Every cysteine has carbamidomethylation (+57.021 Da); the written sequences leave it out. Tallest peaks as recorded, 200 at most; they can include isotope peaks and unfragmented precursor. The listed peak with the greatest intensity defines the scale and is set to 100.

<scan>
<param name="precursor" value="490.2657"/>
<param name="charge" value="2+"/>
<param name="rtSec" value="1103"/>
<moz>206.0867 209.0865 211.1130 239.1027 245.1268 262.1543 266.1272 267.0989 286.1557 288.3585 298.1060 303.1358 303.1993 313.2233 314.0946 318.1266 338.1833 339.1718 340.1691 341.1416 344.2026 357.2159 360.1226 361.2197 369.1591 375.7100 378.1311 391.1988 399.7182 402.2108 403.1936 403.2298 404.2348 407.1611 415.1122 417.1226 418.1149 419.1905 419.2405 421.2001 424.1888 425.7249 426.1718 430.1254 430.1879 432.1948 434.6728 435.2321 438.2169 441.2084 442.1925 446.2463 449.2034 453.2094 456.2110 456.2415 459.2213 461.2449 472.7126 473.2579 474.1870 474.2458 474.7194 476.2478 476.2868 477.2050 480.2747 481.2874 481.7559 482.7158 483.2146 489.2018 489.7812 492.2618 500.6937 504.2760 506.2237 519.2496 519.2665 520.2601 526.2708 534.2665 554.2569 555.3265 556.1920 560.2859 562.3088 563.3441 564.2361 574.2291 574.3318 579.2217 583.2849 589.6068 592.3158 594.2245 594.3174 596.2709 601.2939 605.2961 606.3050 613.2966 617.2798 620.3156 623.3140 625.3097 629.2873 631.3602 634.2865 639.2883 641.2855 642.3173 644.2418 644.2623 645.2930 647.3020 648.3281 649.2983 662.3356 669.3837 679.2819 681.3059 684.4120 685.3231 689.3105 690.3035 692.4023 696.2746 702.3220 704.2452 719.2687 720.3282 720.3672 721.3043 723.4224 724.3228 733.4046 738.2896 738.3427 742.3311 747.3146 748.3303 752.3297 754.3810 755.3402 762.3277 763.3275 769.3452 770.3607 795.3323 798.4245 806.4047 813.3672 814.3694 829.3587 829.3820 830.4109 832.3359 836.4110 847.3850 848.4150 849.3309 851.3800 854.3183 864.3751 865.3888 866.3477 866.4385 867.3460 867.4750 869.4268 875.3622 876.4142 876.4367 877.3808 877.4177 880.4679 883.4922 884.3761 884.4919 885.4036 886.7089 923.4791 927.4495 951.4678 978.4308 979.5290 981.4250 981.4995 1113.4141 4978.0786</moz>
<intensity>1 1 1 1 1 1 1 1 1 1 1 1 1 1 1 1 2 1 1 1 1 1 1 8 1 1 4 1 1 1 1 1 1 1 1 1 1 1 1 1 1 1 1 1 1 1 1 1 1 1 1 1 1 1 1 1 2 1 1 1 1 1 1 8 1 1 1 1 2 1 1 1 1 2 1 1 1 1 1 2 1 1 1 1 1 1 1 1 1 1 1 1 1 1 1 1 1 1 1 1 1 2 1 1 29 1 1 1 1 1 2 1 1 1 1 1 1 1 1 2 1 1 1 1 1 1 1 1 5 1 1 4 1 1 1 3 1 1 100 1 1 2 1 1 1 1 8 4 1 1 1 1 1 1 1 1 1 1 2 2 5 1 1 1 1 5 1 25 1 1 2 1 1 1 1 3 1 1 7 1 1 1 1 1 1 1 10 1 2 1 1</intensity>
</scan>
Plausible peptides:
1. LKDFDVSR (confidence 99%)
Modifications: none
Theoretical neutral mass: 978.5134 Da
Cleavages seen: 6 of 7
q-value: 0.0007
Observed mass: 978.517 Da
Order taken from the database: S7-R8
What each peak is:
| m/z | ion |
|---|---|
| 245.1268 | y2-17 |
| 262.1543 | y2 |
| 357.2159 | b3 |
| 361.2197 | y3 |
| 378.1311 | int. DFD |
| 391.1988 | int. KDF |
| 449.2034 | int. FDVS |
| 459.2213 | y4-17 |
| 476.2478 | y4 |
| 481.7559 | precursor-17^2 |
| 506.2237 | int. KDFD |
| 601.2939 | b5-18 |
| 623.3140 | y5 |
| 720.3282 | y6-18 |
| 738.3427 | y6 |
| 866.4385 | y7 |
| 979.5290 | precursor |

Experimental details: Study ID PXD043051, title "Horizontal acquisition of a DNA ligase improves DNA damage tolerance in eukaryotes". The sample analysed here came from Adineta vaga. Experimental condition: material: whole animal soluble protein extract. Digest: trypsin. Mass spectrometer used: timsTOF Pro.